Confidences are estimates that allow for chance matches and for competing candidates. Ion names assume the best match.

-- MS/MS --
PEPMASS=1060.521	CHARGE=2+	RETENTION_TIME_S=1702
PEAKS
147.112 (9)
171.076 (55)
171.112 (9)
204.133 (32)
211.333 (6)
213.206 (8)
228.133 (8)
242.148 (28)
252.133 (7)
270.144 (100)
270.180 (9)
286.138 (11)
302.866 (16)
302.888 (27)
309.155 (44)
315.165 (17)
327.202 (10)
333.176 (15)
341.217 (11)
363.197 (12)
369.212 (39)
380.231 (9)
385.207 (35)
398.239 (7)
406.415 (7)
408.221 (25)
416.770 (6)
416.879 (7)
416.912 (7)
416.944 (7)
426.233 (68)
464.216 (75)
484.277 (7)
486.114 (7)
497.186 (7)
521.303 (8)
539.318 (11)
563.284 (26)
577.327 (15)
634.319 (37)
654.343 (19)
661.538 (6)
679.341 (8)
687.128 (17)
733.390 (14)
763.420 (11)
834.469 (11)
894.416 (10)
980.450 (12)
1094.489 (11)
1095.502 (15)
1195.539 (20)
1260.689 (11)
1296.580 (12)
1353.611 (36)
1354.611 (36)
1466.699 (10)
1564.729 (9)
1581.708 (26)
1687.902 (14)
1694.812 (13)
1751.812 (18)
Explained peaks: 147.112: y1; 171.076: b2; 171.112: int(AV); 204.133: y2; 242.148: a3; 252.133: b3-H2O; 270.144: b3; 270.180: int(AVV); 286.138: int(GID); 315.165: y3-H2O; 327.202: int(AVVG); 333.176: y3; 341.217: a4; 369.212: b4; 385.207: int(VGID); 398.239: a5; 408.221: b5-H2O; 426.233: b5; 464.216: y4; 521.303: b6-H2O; 539.318: b6; 563.284: y5; 634.319: y6; 654.343: b7; 733.390: y7; 980.450: y9; 1094.489: y10; 1095.502: y10 isotope; 1195.539: y11; 1296.580: y12; 1353.611: y13; 1354.611: y13 isotope; 1466.699: y14; 1581.708: y15; 1694.812: y16; 1751.812: y17
Interpretation: (ac)-GAVVGIDLGTTNSC(cam)VAVMEGK - leaning
Measured neutral mass: 2119.027 Da

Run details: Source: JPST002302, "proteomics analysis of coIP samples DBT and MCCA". Species: Mus musculus. Sample details: genotype: wild type; treatment: anti-DBT antibody pull-down. Cleavage enzyme: trypsin. Note that the data were acquired on Q Exactive with HCD fragmentation.